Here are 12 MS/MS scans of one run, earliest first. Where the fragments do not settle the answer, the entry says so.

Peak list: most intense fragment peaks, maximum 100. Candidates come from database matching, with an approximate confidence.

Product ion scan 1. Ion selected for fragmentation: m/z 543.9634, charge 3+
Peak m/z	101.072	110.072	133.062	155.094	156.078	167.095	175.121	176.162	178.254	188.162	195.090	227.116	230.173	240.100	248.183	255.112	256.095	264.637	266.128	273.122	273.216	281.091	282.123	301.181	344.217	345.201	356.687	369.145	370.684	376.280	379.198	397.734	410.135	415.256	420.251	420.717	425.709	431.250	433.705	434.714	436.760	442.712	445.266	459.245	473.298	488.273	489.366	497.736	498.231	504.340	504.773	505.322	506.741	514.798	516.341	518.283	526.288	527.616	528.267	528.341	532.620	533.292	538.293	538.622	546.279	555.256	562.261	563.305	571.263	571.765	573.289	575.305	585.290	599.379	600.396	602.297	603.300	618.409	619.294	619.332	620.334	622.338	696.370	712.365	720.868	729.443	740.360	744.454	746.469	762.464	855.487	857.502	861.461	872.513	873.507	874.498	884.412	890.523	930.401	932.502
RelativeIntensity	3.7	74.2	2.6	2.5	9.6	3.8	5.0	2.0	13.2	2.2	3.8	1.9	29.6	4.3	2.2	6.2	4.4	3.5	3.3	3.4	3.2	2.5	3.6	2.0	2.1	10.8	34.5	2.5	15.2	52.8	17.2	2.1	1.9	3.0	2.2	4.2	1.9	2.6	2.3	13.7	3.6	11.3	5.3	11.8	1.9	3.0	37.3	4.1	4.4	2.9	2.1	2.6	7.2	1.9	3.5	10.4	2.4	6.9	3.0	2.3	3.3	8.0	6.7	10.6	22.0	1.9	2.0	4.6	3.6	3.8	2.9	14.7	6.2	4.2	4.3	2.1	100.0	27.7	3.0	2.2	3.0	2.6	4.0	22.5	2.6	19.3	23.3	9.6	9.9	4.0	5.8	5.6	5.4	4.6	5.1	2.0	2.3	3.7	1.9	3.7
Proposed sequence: none found

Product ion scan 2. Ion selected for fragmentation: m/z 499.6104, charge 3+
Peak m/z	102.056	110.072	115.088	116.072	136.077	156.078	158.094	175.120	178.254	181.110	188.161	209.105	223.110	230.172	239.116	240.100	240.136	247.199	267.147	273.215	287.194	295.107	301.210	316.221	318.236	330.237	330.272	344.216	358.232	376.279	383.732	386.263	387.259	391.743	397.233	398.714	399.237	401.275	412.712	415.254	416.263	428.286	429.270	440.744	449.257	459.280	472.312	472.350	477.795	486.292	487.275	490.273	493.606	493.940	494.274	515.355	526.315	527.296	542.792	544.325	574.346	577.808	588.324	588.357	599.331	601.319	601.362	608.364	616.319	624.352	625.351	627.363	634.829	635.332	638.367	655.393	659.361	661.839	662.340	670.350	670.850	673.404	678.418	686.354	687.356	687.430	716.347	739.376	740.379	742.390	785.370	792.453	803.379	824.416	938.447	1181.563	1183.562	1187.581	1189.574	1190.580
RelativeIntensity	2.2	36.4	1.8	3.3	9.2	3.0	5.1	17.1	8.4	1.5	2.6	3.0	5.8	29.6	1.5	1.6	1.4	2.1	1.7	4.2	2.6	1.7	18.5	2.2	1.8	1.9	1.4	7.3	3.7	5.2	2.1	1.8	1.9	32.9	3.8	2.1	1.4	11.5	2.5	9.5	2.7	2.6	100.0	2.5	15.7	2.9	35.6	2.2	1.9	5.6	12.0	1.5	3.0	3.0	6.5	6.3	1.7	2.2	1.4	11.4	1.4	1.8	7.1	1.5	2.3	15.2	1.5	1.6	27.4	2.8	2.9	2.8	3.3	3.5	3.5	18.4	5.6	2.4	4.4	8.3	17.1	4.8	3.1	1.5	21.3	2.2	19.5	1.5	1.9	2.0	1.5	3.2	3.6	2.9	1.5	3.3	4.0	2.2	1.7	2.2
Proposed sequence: no peptide assigned

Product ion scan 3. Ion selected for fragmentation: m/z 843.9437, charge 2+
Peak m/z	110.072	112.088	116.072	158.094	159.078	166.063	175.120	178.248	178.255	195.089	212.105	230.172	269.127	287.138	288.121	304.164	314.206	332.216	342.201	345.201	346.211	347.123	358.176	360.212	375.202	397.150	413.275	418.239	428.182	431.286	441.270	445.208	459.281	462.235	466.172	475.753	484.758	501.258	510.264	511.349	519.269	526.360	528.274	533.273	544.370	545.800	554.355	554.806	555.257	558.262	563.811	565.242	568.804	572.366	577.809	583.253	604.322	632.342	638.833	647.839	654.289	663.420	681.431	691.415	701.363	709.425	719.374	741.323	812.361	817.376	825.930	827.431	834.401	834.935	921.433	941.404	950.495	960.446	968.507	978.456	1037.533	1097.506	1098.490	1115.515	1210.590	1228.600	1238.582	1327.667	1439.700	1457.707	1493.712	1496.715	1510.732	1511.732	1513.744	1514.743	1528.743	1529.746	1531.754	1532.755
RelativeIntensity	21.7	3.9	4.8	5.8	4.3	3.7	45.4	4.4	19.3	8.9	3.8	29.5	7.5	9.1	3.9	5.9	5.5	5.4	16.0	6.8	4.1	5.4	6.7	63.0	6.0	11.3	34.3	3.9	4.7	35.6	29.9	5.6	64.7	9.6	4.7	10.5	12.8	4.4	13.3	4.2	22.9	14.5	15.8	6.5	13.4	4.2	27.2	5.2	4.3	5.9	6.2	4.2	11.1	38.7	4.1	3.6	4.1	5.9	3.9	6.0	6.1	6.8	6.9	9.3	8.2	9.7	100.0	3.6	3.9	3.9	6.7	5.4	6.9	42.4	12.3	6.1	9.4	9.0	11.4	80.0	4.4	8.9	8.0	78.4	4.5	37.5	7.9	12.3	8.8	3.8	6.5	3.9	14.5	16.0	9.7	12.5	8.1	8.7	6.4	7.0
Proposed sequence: no peptide assigned

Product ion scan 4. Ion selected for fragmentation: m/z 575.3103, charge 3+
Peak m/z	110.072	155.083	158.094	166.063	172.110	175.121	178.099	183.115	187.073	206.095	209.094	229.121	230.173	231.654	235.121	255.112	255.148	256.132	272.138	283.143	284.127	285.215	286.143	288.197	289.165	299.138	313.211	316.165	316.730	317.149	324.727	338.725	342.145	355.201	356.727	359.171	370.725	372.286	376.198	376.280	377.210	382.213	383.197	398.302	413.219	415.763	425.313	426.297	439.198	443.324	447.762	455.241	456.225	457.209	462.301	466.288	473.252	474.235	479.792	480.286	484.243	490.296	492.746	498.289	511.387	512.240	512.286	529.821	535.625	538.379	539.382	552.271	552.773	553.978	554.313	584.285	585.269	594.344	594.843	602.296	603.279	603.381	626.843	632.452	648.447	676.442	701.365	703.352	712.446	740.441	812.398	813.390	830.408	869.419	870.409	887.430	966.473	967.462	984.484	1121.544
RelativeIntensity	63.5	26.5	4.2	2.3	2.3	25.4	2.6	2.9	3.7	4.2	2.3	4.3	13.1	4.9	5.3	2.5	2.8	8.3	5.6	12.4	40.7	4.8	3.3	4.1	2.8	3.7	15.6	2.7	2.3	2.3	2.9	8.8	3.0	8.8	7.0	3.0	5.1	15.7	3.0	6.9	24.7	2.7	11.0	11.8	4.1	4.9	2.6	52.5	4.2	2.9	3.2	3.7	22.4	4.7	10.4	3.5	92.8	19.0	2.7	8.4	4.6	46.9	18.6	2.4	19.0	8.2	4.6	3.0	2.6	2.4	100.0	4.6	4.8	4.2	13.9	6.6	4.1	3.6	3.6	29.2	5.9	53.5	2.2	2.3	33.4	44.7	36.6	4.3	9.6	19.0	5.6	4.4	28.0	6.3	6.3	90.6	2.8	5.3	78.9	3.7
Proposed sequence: [TMT6plex]-M[Oxidation]IIHPGQ[Deamidated]VEPSNR 99%
Modified residues: a TMT 6/10/11-plex tag on the N-terminus, oxidation on M1 and deamidation on Q7 | Calculated mass: 1722.8926 Da | Organism: Desulfitobacterium hafniense
Fragment matches: b3-CH4SO at 539.382 | y4 at 473.252 | y8 at 887.430 | y9 at 984.484 | imm. H at 110.072 | b3 at 603.381 | b2-CH4SO at 426.297 | b2 at 490.296 | b4-CH4SO at 676.442 | internal PGQ[Deamidated] at 284.127 | y6 at 701.365 | y5 at 602.296 | y7 at 830.408 | internal PG at 155.083 | y1 at 175.121 | b1 at 377.210 | y4-NH3 at 456.225 | b4 at 740.441 | y9²⁺ at 492.746 | intact tag at 230.173 | internal PGQ[Deamidated]V at 383.197 | a2 at 462.301 | a4 at 712.446 | internal PGQ[Deamidated]VE at 512.240 | y5-H2O at 584.285 | y8-NH3 at 870.409 | y8-H2O at 869.419 | y7-H2O at 812.398 | y2-NH3 at 272.138 | internal HP at 235.121 | y9-NH3 at 967.462 | b4²⁺ at 370.725 | y10-H2O²⁺ 13C at 552.773 | b7²⁺ at 512.286 | y10-H2O²⁺ at 552.271 | y7-NH3 at 813.390 | internal Q[Deamidated]V at 229.121 | y1-NH3 at 158.094 | precursor-CH4SO³⁺ at 553.978 | y5-NH3 at 585.269 | internal PSN at 299.138 | y4-H2O at 455.241 | internal GQ[Deamidated] at 187.073 | y10 at 1121.544 | internal GQ[Deamidated]V at 286.143 | b6²⁺ at 447.762 | y3-NH3 at 359.171 | y3 at 376.198 | y2 at 289.165 | y9-H2O at 966.473

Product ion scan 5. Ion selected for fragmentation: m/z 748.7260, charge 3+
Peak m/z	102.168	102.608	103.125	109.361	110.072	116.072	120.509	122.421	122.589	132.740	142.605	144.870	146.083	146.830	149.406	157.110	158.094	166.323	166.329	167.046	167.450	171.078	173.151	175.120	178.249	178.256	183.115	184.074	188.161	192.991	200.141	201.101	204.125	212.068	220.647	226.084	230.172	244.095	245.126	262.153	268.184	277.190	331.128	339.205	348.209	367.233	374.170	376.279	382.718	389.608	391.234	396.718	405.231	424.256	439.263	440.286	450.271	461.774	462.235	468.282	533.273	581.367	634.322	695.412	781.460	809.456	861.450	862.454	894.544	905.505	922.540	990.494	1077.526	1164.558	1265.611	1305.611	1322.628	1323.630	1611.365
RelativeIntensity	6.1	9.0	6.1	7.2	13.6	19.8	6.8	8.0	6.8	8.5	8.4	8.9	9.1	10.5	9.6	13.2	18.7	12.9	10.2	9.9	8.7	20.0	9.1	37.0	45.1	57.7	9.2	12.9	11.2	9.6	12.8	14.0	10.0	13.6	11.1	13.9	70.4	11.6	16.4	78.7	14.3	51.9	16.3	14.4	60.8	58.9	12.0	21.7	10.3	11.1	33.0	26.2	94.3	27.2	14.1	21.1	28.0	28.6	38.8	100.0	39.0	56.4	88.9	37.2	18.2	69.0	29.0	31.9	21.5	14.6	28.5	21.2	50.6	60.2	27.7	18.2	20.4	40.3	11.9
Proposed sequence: [TMT6plex]-HTINNLGTSSENLTAAESR 99%
Modified residues: a TMT 6/10/11-plex tag on the N-terminus | Calculated mass: 2243.1345 Da | Organism: Desulfitobacterium hafniense
Fragment matches: b2 at 468.282 | b5²⁺ at 405.231 | y6 at 634.322 | y2 at 262.153 | intact tag at 230.172 | b5 at 809.456 | b4²⁺ at 348.209 | y11 at 1164.558 | b1 at 367.233 | b3 at 581.367 | y10 at 1077.526 | y5 at 533.273 | y4 at 462.235 | b4 at 695.412 | y1 at 175.120 | y8 13C at 862.454 | y8 at 861.450 | b6²⁺ at 461.774 | b6 at 922.540 | b2-H2O at 450.271 | y12 at 1265.611 | b5-NH3²⁺ at 396.718 | a6 at 894.544 | y9 at 990.494 | a2 at 440.286 | y13 at 1322.628 | y1-NH3 at 158.094 | y13-NH3 at 1305.611 | a5 at 781.460 | y2-NH3 at 245.126 | internal SEN at 331.128 | b6-NH3 at 905.505 | b4-H2O²⁺ at 339.205 | internal EN-H2O at 226.084 | imm. H at 110.072 | y1-H2O at 157.110 | y3-NH3 at 374.170 | internal EN at 244.095

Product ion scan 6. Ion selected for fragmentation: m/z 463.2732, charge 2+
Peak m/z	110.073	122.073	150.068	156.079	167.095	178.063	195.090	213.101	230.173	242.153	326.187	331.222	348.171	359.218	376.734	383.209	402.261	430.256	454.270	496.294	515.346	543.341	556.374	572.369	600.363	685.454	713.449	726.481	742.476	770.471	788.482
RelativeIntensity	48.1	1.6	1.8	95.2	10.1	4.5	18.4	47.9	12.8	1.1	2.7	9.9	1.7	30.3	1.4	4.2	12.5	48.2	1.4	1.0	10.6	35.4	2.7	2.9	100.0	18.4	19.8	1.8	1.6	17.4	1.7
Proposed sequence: [TMT6plex]-EALGLGH 99%
Modified residues: a TMT 6/10/11-plex tag on the N-terminus | Calculated mass: 924.5232 Da | Organism: Desulfitobacterium hafniense
Fragment matches: b4 at 600.363 | y1 at 156.079 | b2 at 430.256 | imm. H at 110.073 | y2 at 213.101 | b3 at 543.341 | b1 at 359.218 | b5 at 713.449 | y2-H2O at 195.090 | a5 at 685.454 | b6 at 770.471 | intact tag at 230.173 | a2 at 402.261 | a3 at 515.346 | a1 at 331.222 | y4 at 383.209 | a4 at 572.369 | y3 at 326.187 | a6 at 742.476 | precursor-H2O²⁺ at 454.270 | internal ALG at 242.153 | y5 at 496.294

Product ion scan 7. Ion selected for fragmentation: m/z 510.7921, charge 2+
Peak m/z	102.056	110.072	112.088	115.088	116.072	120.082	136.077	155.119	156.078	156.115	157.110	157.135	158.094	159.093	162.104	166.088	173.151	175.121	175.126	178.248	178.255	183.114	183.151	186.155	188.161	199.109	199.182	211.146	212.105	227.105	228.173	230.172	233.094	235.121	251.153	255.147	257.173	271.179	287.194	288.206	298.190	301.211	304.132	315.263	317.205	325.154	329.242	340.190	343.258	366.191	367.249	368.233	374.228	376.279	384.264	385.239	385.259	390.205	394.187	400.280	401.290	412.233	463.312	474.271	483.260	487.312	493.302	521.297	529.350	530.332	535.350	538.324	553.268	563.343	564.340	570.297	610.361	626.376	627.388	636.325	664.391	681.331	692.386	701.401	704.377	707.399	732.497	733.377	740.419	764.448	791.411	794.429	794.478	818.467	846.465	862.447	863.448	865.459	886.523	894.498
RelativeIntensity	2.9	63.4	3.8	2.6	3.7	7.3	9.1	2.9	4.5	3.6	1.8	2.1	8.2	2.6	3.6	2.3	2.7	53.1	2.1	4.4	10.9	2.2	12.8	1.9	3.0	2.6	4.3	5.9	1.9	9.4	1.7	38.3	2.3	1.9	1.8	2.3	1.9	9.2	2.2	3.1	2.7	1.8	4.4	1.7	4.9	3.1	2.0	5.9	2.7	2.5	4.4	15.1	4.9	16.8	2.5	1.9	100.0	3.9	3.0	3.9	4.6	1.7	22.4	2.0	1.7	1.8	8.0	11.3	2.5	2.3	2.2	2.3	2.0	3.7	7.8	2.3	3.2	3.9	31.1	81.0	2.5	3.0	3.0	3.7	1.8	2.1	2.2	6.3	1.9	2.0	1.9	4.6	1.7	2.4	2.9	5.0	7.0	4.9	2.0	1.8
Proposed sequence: [TMT6plex]-SGFDPIR 98%
Modified residues: a TMT 6/10/11-plex tag on the N-terminus | Calculated mass: 1019.5603 Da | Organism: Desulfitobacterium hafniense
Fragment matches: y3 at 385.259 | b4 at 636.325 | y1 at 175.121 | intact tag at 230.172 | y3-NH3 at 368.233 | internal PI-CO at 183.151 | b3 at 521.297 | y2-NH3 at 271.179 | y1-NH3 at 158.094 | a3 at 493.302 | imm. F at 120.082 | b5 at 733.377 | internal PI at 211.146 | b1 at 317.205 | b2 at 374.228 | y3-H2O at 367.249 | imm. R-NH3 at 112.088 | y2 at 288.206 | b6 at 846.465 | a6 at 818.467 | y1-H2O at 157.110 | y6 at 704.377 | y4-NH3 at 483.260

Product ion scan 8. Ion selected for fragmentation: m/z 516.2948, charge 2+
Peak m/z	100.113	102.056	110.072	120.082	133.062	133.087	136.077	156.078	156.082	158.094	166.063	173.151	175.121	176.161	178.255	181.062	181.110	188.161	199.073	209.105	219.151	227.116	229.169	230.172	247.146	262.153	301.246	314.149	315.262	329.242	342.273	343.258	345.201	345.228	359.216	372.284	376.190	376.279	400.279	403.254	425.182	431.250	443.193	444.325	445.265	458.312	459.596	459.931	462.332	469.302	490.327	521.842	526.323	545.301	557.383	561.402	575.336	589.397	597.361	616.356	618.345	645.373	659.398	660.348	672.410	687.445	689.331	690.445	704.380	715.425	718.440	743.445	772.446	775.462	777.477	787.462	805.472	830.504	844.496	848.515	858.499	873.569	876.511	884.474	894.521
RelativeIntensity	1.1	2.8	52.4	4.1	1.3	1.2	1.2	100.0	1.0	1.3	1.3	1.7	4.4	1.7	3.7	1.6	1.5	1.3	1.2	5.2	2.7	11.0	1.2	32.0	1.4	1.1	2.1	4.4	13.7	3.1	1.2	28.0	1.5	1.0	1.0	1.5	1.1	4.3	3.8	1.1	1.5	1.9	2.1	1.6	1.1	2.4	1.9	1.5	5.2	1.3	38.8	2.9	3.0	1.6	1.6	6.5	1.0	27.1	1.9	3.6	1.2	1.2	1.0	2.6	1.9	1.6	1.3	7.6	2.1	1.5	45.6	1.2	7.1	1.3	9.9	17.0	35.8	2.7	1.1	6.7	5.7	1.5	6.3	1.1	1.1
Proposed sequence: [TMT6plex]-IFVESAH 98%
Modified residues: a TMT 6/10/11-plex tag on the N-terminus | Calculated mass: 1030.5650 Da | Organism: Desulfitobacterium hafniense
Fragment matches: y1 at 156.078 | imm. H at 110.072 | b4 at 718.440 | b2 at 490.327 | b5 at 805.472 | intact tag at 230.172 | b1 at 343.258 | b3 at 589.397 | b5-H2O at 787.462 | a1 at 315.262 | y2 at 227.116 | a5 at 777.477 | a4 at 690.445 | a6 at 848.515 | a3 at 561.402 | b6 at 876.511 | b6-H2O at 858.499 | y2-H2O at 209.105 | a2 at 462.332 | y3 at 314.149 | imm. F at 120.082 | imm. E at 102.056 | internal FV-CO at 219.151 | y4 at 443.193 | y4-H2O at 425.182 | internal FV at 247.146 | y6 at 689.331 | internal FVE at 376.190

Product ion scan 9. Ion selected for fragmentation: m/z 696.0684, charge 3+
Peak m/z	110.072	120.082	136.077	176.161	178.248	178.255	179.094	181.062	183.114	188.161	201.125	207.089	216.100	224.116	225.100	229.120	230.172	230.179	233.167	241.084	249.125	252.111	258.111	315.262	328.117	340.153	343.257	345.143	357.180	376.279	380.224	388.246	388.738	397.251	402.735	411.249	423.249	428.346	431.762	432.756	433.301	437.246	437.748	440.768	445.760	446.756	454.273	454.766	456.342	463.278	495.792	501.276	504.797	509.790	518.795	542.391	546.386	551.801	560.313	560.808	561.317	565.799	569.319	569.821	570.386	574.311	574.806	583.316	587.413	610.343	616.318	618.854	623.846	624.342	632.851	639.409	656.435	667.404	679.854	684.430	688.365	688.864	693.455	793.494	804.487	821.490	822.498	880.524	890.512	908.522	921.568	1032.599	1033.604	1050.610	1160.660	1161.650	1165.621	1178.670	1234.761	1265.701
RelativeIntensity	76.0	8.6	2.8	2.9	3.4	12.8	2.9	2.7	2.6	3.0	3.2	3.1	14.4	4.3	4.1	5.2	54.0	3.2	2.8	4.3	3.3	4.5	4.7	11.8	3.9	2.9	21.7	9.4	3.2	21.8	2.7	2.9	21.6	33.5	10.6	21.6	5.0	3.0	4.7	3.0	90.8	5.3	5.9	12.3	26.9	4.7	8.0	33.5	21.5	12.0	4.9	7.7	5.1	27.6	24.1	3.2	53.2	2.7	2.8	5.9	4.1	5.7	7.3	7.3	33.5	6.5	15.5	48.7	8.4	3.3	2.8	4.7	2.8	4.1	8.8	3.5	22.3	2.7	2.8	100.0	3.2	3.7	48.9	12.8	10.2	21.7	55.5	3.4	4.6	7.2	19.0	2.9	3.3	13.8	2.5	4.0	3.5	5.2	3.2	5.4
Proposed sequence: [TMT6plex]-LLNNHSQEVEFLGK[TMT6plex] 99%
Modified residues: a TMT 6/10/11-plex tag on the N-terminus and a TMT 6/10/11-plex tag on K14 | Calculated mass: 2085.1624 Da | Organism: Desulfitobacterium hafniense
Fragment matches: b4 at 684.430 | y2 at 433.301 | imm. H at 110.072 | y5 at 822.498 | intact tag at 230.172 | y3 at 546.386 | y4 at 693.455 | b8²⁺ at 583.316 | b6²⁺ at 454.766 | b3 at 570.386 | b7-H2O²⁺ at 509.790 | b6-H2O²⁺ at 445.760 | b7²⁺ at 518.795 | a4 at 656.435 | y1 at 376.279 | b5 at 821.490 | b1 at 343.257 | b5²⁺ at 411.249 | b2 at 456.342 | y6 at 921.568 | b8-NH3²⁺ at 574.806 | internal SQ at 216.100 | y7 at 1050.610 | a5 at 793.494 | a1 at 315.262 | b5-NH3²⁺ at 402.735 | y5-H2O at 804.487 | internal SQE at 345.143 | b9²⁺ at 632.851 | imm. F at 120.082 | b6 at 908.522 | b8-H2O²⁺ at 574.311 | y9 at 1265.701 | internal EV at 229.120 | y8 at 1178.670 | internal QE at 258.111 | b6-H2O at 890.512 | internal NH at 252.111 | internal NH-CO at 224.116 | internal HS at 225.100 | b9-NH3²⁺ at 624.342 | y8-NH3 at 1161.650 | b10-NH3²⁺ at 688.864 | b8 at 1165.621 | a6 at 880.524 | y7-H2O 13C at 1033.604 | internal EV-CO at 201.125 | b10-H2O²⁺ at 688.365 | a3 at 542.391 | internal QEV at 357.180 | internal HS-H2O at 207.089 | a2 at 428.346 | y7-H2O at 1032.599 | b9-H2O²⁺ at 623.846 | b4-NH3 at 667.404 | y8-H2O at 1160.660

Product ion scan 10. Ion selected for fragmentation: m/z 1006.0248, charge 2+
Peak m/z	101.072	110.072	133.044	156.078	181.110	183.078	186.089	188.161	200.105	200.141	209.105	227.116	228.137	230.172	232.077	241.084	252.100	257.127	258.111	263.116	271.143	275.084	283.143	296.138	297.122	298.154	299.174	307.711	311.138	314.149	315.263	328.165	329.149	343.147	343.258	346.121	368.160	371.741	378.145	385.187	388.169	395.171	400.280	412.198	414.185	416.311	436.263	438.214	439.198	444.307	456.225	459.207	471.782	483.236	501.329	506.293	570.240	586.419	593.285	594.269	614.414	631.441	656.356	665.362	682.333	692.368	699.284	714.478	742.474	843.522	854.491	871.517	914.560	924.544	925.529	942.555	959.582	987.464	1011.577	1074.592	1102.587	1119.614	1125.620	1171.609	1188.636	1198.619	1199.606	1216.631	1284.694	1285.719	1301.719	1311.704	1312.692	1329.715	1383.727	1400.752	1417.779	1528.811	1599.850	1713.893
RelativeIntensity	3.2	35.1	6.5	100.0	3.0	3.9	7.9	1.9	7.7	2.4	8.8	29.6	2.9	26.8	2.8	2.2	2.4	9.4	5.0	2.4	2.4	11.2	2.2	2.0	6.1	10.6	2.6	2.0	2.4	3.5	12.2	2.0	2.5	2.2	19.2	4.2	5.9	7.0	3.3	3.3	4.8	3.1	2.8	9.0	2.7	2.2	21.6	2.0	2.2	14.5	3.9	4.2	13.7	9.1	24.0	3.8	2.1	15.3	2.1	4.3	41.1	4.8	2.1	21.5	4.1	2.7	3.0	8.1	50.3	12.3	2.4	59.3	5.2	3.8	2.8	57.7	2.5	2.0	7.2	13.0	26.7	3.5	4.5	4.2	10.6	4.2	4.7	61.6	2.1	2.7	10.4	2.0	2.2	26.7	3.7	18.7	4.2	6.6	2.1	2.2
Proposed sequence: [TMT6plex]-LTGLQEAC[Carbamidomethyl]NLAQANAAH 99%
Modified residues: a TMT 6/10/11-plex tag on the N-terminus and carbamidomethylation on C8 | Calculated mass: 2010.0156 Da | Organism: Desulfitobacterium hafniense
Fragment matches: y1 at 156.078 | b9 at 1216.631 | b6 at 871.517 | b7 at 942.555 | b5 at 742.474 | b4 at 614.414 | imm. H at 110.072 | y2 at 227.116 | intact tag at 230.172 | b10 at 1329.715 | b8 at 1102.587 | b3 at 501.329 | b1 at 343.258 | b11 at 1400.752 | a4 at 586.419 | b2 at 444.307 | a8 at 1074.592 | a6 at 843.522 | a1 at 315.263 | internal C[Carbamidomethyl]N at 275.084 | y3 at 298.154 | a9 at 1188.636 | a10 at 1301.719 | internal ANA at 257.127 | y5 at 483.236 | y4 at 412.198 | y2-H2O at 209.105 | a5 at 714.478 | internal AN at 186.089 | internal AQ at 200.105 | b12 at 1528.811 | imm. C(cam) at 133.044 | a7 at 914.560 | internal QE at 258.111 | internal C[Carbamidomethyl]NL at 388.169 | b9-NH3 at 1199.606 | y6-NH3 at 594.269 | internal AC[Carbamidomethyl]NL at 459.207 | b9-H2O at 1198.619 | internal AC[Carbamidomethyl]N at 346.121 | y7 at 682.333 | b7-H2O at 924.544 | b11-NH3 at 1383.727 | internal QAN at 314.149 | internal AQAN at 385.187 | imm. Q at 101.072 | y4-NH3 at 395.171 | internal NL at 228.137 | internal AC[Carbamidomethyl] at 232.077 | b7-NH3 at 925.529 | internal GLQ at 299.174 | internal QEA at 329.149 | internal AQA at 271.143 | internal NL-CO at 200.141 | internal QEA-H2O at 311.138 | b6-NH3 at 854.491 | b14 at 1713.893 | b10-NH3 at 1312.692 | a2 at 416.311 | b13 at 1599.850 | internal ANAA at 328.165 | b10-H2O at 1311.704

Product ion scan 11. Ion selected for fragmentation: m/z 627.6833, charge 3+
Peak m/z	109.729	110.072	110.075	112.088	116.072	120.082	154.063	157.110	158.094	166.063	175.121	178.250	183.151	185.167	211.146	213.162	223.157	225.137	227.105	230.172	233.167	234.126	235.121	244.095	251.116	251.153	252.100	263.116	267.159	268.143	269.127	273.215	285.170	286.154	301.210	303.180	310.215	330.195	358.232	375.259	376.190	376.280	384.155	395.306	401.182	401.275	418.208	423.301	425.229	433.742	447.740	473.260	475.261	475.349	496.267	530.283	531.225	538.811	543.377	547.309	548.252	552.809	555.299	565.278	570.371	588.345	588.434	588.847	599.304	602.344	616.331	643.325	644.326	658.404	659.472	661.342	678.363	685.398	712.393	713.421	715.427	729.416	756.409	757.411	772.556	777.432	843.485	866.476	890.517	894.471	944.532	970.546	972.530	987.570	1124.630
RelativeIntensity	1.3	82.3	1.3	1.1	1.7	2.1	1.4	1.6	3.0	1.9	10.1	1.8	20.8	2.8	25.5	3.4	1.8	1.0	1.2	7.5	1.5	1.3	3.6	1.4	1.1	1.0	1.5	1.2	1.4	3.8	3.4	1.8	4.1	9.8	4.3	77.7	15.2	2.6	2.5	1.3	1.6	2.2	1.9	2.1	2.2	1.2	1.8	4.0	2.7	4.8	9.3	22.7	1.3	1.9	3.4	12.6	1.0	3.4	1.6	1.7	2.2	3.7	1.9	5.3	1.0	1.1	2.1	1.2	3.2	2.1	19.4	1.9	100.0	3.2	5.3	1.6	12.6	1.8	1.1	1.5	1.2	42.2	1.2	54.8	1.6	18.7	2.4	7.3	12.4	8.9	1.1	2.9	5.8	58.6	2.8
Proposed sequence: [TMT6plex]-AGDGNLHPLVLFDQR 99%
Modified residues: a TMT 6/10/11-plex tag on the N-terminus | Calculated mass: 1880.0107 Da | Organism: Desulfitobacterium hafniense
Fragment matches: b5 at 644.326 | imm. H at 110.072 | y2 at 303.180 | y8 at 987.570 | b6 at 757.411 | a6 at 729.416 | internal PL at 211.146 | b3 at 473.260 | internal PL-CO at 183.151 | a5 at 616.331 | y6 at 777.432 | internal PLV at 310.215 | y5 at 678.363 | b4 at 530.283 | y7 at 890.517 | y1 at 175.121 | y2-NH3 at 286.154 | b7²⁺ at 447.740 | b7 at 894.471 | intact tag at 230.172 | a7 at 866.476 | y4 at 565.278 | b1 at 301.210 | y2-H2O at 285.170 | internal PLVL at 423.301 | b9²⁺ at 552.809 | internal HP at 235.121 | b8²⁺ at 496.267 | internal LV at 213.162 | y1-NH3 at 158.094 | y8-NH3 at 970.546 | internal LV-CO at 185.167 | y9 at 1124.630 | b2 at 358.232 | y4-NH3 at 548.252 | y3-NH3 at 401.182 | imm. F at 120.082 | b10²⁺ at 602.344 | internal PLVLFD at 685.398 | internal LH-CO at 223.157 | a1 at 273.215 | y3 at 418.208 | y5-NH3 at 661.342 | internal LFD at 376.190 | y1-H2O at 157.110 | internal DQ at 244.095 | internal VLFD at 475.261 | imm. R-NH3 at 112.088 | internal PLVLF at 570.371 | internal LH at 251.153

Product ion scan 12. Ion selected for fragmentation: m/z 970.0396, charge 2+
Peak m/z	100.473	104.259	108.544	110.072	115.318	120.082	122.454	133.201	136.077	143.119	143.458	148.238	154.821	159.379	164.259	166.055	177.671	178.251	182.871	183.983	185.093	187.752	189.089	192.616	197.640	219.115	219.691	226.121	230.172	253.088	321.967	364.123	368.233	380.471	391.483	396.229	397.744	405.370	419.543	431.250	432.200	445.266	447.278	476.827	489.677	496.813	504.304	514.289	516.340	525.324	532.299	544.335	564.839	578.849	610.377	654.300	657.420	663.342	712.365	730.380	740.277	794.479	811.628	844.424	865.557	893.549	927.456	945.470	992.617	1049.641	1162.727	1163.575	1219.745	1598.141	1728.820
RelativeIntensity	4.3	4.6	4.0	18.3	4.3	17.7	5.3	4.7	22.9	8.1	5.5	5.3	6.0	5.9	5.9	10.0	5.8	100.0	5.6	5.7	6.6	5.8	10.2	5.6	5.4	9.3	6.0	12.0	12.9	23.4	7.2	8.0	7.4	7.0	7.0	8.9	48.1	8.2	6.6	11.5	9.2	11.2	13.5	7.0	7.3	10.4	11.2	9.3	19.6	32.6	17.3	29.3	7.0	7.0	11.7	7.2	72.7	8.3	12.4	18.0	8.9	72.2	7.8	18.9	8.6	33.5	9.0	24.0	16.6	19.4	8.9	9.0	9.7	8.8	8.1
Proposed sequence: [TMT6plex]-SNILHVVGLGPAGLESM[Oxidation] 99%
Modified residues: a TMT 6/10/11-plex tag on the N-terminus and oxidation on M17 | Calculated mass: 1938.0447 Da | Organism: Desulfitobacterium hafniense
Fragment matches: b4 at 657.420 | b5 at 794.479 | b6 at 893.549 | b8²⁺ at 525.324 | b3 at 544.335 | y2 at 253.088 | a3 at 516.340 | b8 at 1049.641 | imm. H at 110.072 | b7 at 992.617 | intact tag at 230.172 | internal GPA at 226.121 | b10²⁺ at 610.377 | b2 at 431.250 | y2-CH4SO at 189.089 | y1 at 166.055 | b10 at 1219.745 | b9 at 1162.727 | a6 at 865.557 | y3-H2O at 364.123

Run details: organism=Desulfitobacterium hafniense DCB-2. Conditions of this sample: strain: DCB-2; material: cells; extract: OFF-Gel peptide fraction; fraction: 05. Enzyme used for proteolysis: trypsin. Run on Orbitrap Fusion Lumos, fragmented with HCD.